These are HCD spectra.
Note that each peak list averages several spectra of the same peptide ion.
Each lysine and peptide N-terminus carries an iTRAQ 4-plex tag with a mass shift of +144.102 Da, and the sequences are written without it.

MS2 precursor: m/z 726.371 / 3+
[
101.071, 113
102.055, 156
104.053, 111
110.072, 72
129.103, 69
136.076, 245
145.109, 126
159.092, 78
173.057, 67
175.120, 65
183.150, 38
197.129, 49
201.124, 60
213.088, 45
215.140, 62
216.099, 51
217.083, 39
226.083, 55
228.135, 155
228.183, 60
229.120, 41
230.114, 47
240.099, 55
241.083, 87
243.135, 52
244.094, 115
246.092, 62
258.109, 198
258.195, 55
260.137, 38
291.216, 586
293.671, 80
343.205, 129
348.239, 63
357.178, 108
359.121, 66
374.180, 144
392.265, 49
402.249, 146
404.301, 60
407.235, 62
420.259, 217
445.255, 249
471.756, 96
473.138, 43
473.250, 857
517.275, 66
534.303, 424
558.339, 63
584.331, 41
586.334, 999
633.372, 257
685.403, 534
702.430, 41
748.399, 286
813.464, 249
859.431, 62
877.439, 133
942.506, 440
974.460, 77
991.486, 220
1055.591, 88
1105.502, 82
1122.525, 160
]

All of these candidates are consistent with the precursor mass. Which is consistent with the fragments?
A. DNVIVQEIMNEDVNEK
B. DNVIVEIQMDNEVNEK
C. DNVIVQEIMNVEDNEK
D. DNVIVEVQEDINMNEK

Option A: DNVIVQEIMNEDVNEK. Looking at matched b and y ions, we get 16 for A, 12 for B, 14 for C and 8 for D.

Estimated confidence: near certain, 99%
What each peak is:
mz,ion
101.071,imm(Q)
102.055,imm(E)
104.053,imm(M)
145.109,whole tag
215.140,int EI-CO
216.099,int NE-CO
226.083,int NE-H2O
228.135,int VQ
230.114,int QE-CO
240.099,int QE-H2O
243.135,int EI
244.094,int NE
246.092,int MN
258.109,int QE
260.137,b1
291.216,y1
357.178,int VQE
359.121,int NED
374.180,b2
402.249,y2-H2O
420.259,y2
445.255,a3
473.250,b3
517.275,y3-NH3
534.303,y3
558.339,a4
586.334,b4
633.372,y4
685.403,b5
748.399,y5
813.464,b6
859.431,y6-H2O
877.439,y6
942.506,b7
974.460,y7-NH3
991.486,y7
1055.591,b8
1105.502,y8-NH3
1122.525,y8